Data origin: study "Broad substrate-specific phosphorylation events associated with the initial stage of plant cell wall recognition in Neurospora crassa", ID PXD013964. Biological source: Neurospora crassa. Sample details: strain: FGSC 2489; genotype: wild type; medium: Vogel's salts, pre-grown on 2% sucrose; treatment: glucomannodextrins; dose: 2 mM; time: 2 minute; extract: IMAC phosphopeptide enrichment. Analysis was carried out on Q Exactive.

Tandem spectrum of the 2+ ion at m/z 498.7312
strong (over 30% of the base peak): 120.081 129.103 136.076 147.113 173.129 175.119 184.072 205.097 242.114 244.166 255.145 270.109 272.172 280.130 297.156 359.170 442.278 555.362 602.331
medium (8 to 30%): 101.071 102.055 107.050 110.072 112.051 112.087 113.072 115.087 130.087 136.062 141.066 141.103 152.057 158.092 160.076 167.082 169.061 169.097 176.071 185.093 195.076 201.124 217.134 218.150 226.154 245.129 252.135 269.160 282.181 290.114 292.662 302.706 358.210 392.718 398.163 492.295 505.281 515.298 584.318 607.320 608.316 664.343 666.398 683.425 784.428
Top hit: S(+79.97)NLPFNPK [high]
Modified residues: phosphorylation on S1
Molecular formula: C42H66N11O15P
Precursor mass error: +0.1 ppm
Intensity explained: 32%
Backbone bonds with an ion: 5 of 7
Interpreted peaks: y1 +K 147.113 | y2 +P 244.166 | y3 +N 358.210 | y4 +F 505.281 | y5 +P 602.331 | y1-H2O 129.103 | y1-NH3 130.087 | y2-H2O 226.154 | b2-H3PO4 184.072 | b3-H3PO4 297.156 | internal-PFN 359.170 | immonium F 120.081